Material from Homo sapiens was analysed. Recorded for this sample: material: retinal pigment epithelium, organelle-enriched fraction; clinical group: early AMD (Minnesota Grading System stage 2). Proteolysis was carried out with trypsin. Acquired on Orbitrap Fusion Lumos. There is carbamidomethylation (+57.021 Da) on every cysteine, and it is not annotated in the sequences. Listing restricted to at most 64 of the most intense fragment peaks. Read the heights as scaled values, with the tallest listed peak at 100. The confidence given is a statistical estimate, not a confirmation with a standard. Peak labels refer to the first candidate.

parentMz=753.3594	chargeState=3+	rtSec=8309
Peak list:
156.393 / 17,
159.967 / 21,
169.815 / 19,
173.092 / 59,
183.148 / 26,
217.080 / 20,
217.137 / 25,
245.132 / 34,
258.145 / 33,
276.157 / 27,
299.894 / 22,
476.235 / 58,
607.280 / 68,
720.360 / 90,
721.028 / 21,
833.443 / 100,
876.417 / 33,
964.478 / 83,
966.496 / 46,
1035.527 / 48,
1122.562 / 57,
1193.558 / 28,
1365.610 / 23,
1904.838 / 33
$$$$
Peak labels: 833.443 -> y7, 720.360 -> y6, 964.478 -> y8, 607.280 -> y5, 173.092 -> b2, 476.235 -> y4, 1122.562 -> y10, 1035.527 -> y9, 245.132 -> internal-ML, 876.417 -> b9-NH3, 258.145 -> y2-H2O, 276.157 -> y2, 217.137 -> internal-ML-CO, 217.080 -> internal-TD
Ranked matches:
- TAANSSFLTDGASAMLIMAEEK, 0.90
Formula: C95H156N24O35S2
Mass error: -1.9 ppm
Explained intensity: 74%
Organism: Homo sapiens
Measured neutral mass: 2257.056 Da
Specificity: one end was not made by the enzyme
Residues the ladder does not order: T1-A2, A3-A12, A19-E20, E21-K22